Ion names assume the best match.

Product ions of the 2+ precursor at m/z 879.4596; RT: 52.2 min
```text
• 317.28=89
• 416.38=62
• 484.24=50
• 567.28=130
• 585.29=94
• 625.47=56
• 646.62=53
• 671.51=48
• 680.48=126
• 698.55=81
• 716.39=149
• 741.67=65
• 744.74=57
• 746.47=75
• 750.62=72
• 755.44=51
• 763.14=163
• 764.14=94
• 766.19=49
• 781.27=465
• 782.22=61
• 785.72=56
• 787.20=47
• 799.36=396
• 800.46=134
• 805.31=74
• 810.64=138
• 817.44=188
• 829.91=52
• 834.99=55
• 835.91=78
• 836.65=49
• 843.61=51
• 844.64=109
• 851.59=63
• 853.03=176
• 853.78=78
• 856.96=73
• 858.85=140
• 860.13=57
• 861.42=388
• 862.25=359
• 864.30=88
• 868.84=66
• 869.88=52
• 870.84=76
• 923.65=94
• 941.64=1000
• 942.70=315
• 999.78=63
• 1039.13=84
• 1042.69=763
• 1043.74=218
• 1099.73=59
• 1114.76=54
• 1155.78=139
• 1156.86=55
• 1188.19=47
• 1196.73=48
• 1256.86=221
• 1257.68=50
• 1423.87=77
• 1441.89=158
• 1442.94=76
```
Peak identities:
  317.28 y3
  416.38 y4
  844.64 y8
  941.64 y9
  1042.69 y10
  1155.78 y11
  1256.86 y12
  750.62 y15++
  716.39 b7
  817.44 b8
  1441.89 b14
  923.65 y9-H2O
  484.24 b5-H2O
  585.29 b6-H2O
  799.36 b8-H2O
  1423.87 b14-H2O
  800.46 b8-H2O isotope
  942.70 y9 isotope
  1043.74 y10 isotope
  1156.86 y11 isotope
  1257.68 y12 isotope
Proposed peptides:
1. EEGGETLTPSLDLVGKI [99%]
Elemental formula: C76H128N18O29
Calculated mass: 1756.9095 Da
Matched intensity: 51%
Bond coverage: 8 of 16
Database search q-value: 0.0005
Organism: Bacillus subtilis
Cleavage: one end was not made by the enzyme

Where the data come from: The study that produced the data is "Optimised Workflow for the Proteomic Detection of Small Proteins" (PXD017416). Organism(s): Bacillus subtilis subsp. subtilis str. 168. Recorded for this sample: strain: 168 trp+; material: cells (intracellular proteins); extract: Lys-C digest; method: LTQ Orbitrap Elite, CID. For these spectra the fragmentation method was CID. Fragment masses are of low resolution, good to about 0.5 m/z.